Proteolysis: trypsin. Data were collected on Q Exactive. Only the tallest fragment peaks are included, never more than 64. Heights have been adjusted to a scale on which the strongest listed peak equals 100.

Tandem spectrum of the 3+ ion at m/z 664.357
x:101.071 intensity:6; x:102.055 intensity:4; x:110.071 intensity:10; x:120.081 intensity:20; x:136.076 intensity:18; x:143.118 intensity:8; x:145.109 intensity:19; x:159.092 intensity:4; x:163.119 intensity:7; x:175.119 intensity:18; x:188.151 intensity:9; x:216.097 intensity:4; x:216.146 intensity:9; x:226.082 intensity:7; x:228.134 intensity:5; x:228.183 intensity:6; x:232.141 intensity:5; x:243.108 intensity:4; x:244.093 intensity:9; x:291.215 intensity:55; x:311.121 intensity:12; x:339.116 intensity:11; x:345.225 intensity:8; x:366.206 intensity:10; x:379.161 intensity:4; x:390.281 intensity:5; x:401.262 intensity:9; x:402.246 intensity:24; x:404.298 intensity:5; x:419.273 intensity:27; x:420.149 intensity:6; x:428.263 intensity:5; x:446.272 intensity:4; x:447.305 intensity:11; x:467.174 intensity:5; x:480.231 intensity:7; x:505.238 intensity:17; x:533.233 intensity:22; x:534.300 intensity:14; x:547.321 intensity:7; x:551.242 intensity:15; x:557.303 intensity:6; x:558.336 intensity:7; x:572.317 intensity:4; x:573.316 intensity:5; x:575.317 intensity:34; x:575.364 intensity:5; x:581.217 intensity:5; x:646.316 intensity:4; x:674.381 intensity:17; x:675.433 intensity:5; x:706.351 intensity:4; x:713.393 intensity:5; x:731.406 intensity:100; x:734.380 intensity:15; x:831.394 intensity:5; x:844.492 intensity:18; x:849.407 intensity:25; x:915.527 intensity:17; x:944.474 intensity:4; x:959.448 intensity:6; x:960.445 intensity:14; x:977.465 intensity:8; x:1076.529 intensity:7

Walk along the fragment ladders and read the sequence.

The neutral mass calculated from the precursor m/z 664.357 and charge 3+ is 1990.049 Da.

With water plus a proton (19.018) as the starting point, the y ladder from the C-terminus reads:
y1 291.215: +272.197 = K(+144.10)
y2 419.273: +128.058 = Q
y3 534.300: +115.027 = D
y5 734.380: +200.080 = a gap, perhaps A + E
y6 849.407: +115.027 = D
y7 977.465: +128.058 = Q
y8 1076.529: +99.064 = V
From the last y ion to the whole peptide (MH+): 914.53 = an open gap

b ladder from the N-terminus, baseline proton = 1.007:
b1 232.141: +231.134 = S with the terminal +144.10
b2 345.225: +113.084 = L/I
b3 446.272: +101.047 = T
b4 575.317: +129.045 = E
b5 674.381: +99.064 = V
b6 731.406: +57.025 = G
b7 844.492: +113.086 = L/I
b8 915.527: +71.035 = A

What the steps support is [iTRAQ4plex]-SLTEVGLAVQD[gap 200.080]DQK[iTRAQ4plex]; they leave the rest open. Mass does not tell L from I, so L stands for either.

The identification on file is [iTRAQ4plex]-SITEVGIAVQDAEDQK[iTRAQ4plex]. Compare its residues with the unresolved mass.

200.080 Da is AE, whose residues add up to 200.080.
Its calculated mass is 1990.046 Da, and the precursor gives 1990.049.

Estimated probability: 99%
Assignments: 731.406 (b6), 291.215 (y1), 575.317 (b4), 419.273 (y2), 849.407 (y6), 402.246 (y2-NH3), 145.109 (whole tag), 844.492 (b7), 915.527 (b8), 674.381 (b5), 734.380 (y5), 534.300 (y3), 960.445 (y7-NH3), 244.093 (internal QD), 401.262 (y2-H2O), 345.225 (b2), 977.465 (y7), 1076.529 (y8), 480.231 (y7-H2O++), 547.321 (a4), 959.448 (y7-H2O), 557.303 (b4-H2O), 101.071 (Imm-Q), 713.393 (b6-H2O), 428.263 (b3-H2O), 831.394 (y6-H2O), 232.141 (b1), 228.134 (internal VQ), 216.097 (internal QD-CO), 102.055 (Imm-E), 446.272 (b3), 646.316 (y4-NH3)